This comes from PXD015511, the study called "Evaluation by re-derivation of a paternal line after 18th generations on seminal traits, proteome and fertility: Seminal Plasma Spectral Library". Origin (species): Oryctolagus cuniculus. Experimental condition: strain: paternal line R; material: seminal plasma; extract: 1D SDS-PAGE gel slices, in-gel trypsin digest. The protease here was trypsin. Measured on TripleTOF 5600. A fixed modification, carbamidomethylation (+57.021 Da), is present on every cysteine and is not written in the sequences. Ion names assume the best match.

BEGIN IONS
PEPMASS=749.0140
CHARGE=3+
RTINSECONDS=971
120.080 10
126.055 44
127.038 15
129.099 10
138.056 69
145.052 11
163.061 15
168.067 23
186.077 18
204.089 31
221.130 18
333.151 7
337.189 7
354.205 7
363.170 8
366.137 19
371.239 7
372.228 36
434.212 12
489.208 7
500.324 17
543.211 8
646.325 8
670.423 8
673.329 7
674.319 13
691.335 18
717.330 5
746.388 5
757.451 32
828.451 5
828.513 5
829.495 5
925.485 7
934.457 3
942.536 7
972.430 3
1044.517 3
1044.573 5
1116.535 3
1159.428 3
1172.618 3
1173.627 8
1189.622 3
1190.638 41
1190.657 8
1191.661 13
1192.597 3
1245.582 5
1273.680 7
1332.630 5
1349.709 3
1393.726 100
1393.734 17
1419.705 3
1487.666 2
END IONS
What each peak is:
y3	372.23
y4	500.32
y6	670.42
y7	757.45
y9	942.54
b3	363.17
b4	434.21
b7	691.34
b7-H2O	673.33
b7-NH3	674.32
a2	221.13
ox HexNAc fragment	138.06
ox HexNAc-2H2O	168.07
ox HexNAc-H2O	186.08
ox HexNAc	204.09
ox HexHexNAc	366.14
Y0	1190.66
Y1	1393.73
imm(F)	120.08
Proposed peptide: TFN[Glycan:HexNAc2Hex4]ASGIKPQK
How sure: fairly confident
Modifications: an N-glycan of composition HexNAc2Hex4 on N3; Precursor error: +2.1 ppm; Share of listed intensity explained: 48%; Bond coverage: 6 of 10; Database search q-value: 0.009; Protein: Adhesion G-protein coupled receptor G2 (ADGRG2, G1SSU5); Taxon: Oryctolagus cuniculus; Observed mass: 2244.020 Da